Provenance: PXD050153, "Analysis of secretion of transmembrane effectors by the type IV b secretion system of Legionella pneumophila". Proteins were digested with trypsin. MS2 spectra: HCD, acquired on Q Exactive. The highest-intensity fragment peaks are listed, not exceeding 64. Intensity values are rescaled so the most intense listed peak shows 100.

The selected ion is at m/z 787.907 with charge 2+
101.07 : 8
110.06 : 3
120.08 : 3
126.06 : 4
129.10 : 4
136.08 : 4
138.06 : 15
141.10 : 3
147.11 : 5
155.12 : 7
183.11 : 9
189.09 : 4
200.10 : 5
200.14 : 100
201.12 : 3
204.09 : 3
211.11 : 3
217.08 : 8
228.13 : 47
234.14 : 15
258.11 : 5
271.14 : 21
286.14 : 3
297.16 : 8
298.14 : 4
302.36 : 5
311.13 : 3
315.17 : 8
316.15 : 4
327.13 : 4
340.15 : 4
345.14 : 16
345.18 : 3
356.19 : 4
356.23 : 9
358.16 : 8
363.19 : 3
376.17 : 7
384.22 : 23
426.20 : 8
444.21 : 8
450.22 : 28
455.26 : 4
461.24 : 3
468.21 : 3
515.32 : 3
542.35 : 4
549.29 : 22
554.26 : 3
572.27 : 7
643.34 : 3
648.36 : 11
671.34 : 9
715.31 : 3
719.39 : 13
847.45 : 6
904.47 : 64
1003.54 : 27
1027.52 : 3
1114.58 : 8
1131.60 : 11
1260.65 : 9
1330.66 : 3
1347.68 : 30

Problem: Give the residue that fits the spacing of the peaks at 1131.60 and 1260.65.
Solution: It works out to 129.05, which fits glutamate (E) (residue mass 129.04).

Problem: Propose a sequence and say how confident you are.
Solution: NISEQVGQAVVSQ[+0.9840]SK
Probability correct: 0.99
Other contenders: none in contention

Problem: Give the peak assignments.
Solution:
- 147.11: y1
- 234.14: y2
- 363.19: y3
- 450.22: y4
- 549.29: y5
- 648.36: y6
- 719.39: y7
- 847.45: y8
- 904.47: y9
- 1003.54: y10
- 1131.60: y11
- 1260.65: y12
- 1347.68: y13
- 228.13: b2
- 315.17: b3
- 444.21: b4
- 572.27: b5
- 671.34: b6
- 129.10: y1-H2O
- 345.18: y3-H2O
- 1114.58: y11-NH3
- 1330.66: y13-NH3
- 211.11: b2-NH3
- 297.16: b3-H2O
- 298.14: b3-NH3
- 426.20: b4-H2O
- 554.26: b5-H2O
- 200.14: a2
- 643.34: a6
- 183.11: internal-IS-H2O
- 189.09: internal-SE-CO
- 200.10: internal-QA
- 201.12: internal-IS
- 217.08: internal-SE
- 258.11: internal-EQ
- 316.15: internal-VSQ[+0.9840]
- 327.13: internal-SEQ-H2O
- 345.14: internal-SEQ
- 356.19: internal-VGQA
- 101.07: imm. Q

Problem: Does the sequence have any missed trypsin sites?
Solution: None present.